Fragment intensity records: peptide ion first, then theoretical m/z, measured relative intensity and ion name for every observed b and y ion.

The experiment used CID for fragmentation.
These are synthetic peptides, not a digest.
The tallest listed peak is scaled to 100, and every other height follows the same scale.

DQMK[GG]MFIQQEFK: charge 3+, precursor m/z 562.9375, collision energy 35
'244.093','31' b2
'276.145','1' y4²⁺
'294.181','10' y2
'340.174','8' y5²⁺
'374.659','7' b5²⁺
'375.133','11' b3
'396.716','18' y6²⁺
'423.224','5' y3
'448.194','12' b6²⁺
'470.250','13' y7²⁺
'504.736','24' b7²⁺
'535.771','22' y8²⁺
'551.282','89' y4
'617.271','9' b4
'632.794','3' b9²⁺
'656.840','42' y9²⁺
'679.341','53' y5
'697.316','11' b10²⁺
'722.360','100' y10²⁺
'748.312','9' b5
'770.850','12' b11²⁺
'792.425','25' y6
'895.380','12' b6
'939.493','7' y7
'1008.464','3' b7
'1070.534','1' y8

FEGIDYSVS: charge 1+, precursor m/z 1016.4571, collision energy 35
'334.140','2' b3
'447.224','5' b4
'455.214','2' y4
'562.251','10' b5
'725.314','25' b6
'740.346','2' y7
'812.346','22' b7
'911.415','100' b8

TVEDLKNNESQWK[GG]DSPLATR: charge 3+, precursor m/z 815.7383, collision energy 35
'276.167','8' y2
'330.166','4' b3
'343.690','1' b6²⁺
'347.204','10' y3
'445.193','10' b4
'457.733','2' b8²⁺
'460.288','4' y4
'501.272','15' y8²⁺
'522.254','4' b9²⁺
'557.341','45' y5
'558.277','20' b5
'565.770','4' b10²⁺
'594.312','46' y9²⁺
'629.799','6' b11²⁺
'644.373','67' y6
'658.341','5' y10²⁺
'686.372','7' b6
'701.857','21' y11²⁺
'722.839','13' b12²⁺
'759.400','100' y7
'766.379','6' y12²⁺
'800.415','6' b7
'823.400','5' y13²⁺
'843.908','8' b13²⁺
'880.422','14' y14²⁺
'901.421','38' b14²⁺
'914.458','7' b8
'944.469','37' y15²⁺
'993.464','5' b16²⁺
'1001.537','66' y8
'1043.500','19' b9
'1050.006','8' b17²⁺
'1058.525','30' y17²⁺
'1085.524','10' b18²⁺
'1123.046','80' y18²⁺
'1130.532','6' b10
'1136.048','6' b19²⁺
'1172.580','2' y19²⁺
'1187.617','18' y9
'1258.591','18' b11
'1315.675','3' y10
'1402.707','2' y11
'1444.670','7' b12

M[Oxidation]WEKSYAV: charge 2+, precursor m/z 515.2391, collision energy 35
'189.123','20' y2
'334.122','19' b2
'352.187','5' y3
'421.181','10' b6²⁺
'439.219','10' y4
'441.721','5' y7²⁺
'456.700','100' b7²⁺
'463.165','17' b3
'567.314','15' y5
'591.260','5' b4
'678.292','7' b5
'696.356','34' y6
'841.355','42' b6
'882.436','3' y7
'912.392','75' b7